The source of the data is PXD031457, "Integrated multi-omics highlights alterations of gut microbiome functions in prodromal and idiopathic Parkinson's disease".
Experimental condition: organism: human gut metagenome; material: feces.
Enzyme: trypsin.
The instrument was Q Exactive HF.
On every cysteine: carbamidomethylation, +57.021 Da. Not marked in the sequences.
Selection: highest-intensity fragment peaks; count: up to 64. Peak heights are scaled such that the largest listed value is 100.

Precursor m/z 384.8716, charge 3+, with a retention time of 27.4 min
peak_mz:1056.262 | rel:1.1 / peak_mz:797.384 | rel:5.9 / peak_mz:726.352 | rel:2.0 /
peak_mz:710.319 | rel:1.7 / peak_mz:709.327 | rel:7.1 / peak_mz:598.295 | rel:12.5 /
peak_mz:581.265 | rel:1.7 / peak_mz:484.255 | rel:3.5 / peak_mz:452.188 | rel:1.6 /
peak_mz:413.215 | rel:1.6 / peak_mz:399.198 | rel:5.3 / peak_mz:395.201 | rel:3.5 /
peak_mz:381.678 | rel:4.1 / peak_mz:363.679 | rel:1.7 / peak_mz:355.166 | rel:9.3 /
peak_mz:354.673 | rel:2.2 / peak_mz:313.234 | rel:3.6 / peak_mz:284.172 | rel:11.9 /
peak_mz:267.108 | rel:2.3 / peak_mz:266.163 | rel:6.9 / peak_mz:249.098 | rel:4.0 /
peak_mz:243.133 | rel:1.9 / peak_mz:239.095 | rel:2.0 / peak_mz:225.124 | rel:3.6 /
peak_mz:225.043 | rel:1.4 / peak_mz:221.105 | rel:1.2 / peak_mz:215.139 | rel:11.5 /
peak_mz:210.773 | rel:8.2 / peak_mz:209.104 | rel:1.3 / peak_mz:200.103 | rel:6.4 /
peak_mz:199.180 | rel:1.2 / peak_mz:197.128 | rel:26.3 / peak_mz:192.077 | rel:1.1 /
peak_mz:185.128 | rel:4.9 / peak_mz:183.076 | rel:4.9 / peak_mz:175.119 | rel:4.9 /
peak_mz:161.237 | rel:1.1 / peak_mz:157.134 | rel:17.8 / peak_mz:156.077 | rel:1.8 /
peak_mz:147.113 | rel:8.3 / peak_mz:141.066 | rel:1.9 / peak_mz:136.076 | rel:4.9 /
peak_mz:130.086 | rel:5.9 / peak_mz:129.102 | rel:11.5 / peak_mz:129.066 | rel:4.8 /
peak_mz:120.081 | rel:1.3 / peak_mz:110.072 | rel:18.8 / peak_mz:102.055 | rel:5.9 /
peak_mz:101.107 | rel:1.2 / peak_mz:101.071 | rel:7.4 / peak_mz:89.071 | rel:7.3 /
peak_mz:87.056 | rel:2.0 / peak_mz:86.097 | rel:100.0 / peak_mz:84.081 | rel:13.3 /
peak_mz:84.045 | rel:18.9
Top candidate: ELLAQNAQ(deam)HK
Certainty: 98%
Modified residues: deamidation on Q8
Formula: C49H81N15O17
Theoretical neutral mass: 1151.5935 Da
Cleavages seen: 8 of 9
Order not shown by the fragments: E1-L2
Matched peaks: immonium E-H2O (84.045) | immonium K-NH3 (84.081) | immonium L/I (86.097) | immonium N (87.056) | immonium Q (101.071) | immonium K (101.107) | a1 (102.055) | immonium H (110.072) | y1-H2O (129.102) | y1-NH3 (130.086) | y1 (147.113) | LA-CO internal (157.134) | LA internal (185.128) | AQ internal (200.103) | a2 (215.139) | b2-H2O (225.124) | b2 (243.133) | y2-H2O (266.163) | Q(deam)H internal (267.108) | y2 (284.172) | y6-NH3 2+ (355.166) | y6 2+ (363.679) | y3-H2O (395.201) | y7 2+ (399.198) | y3 (413.215) | NAQ(deam)H internal (452.188) | y4 (484.255) | y5-NH3 (581.265) | y5 (598.295) | y6-NH3 (709.327) | y6 (726.352) | y7 (797.384)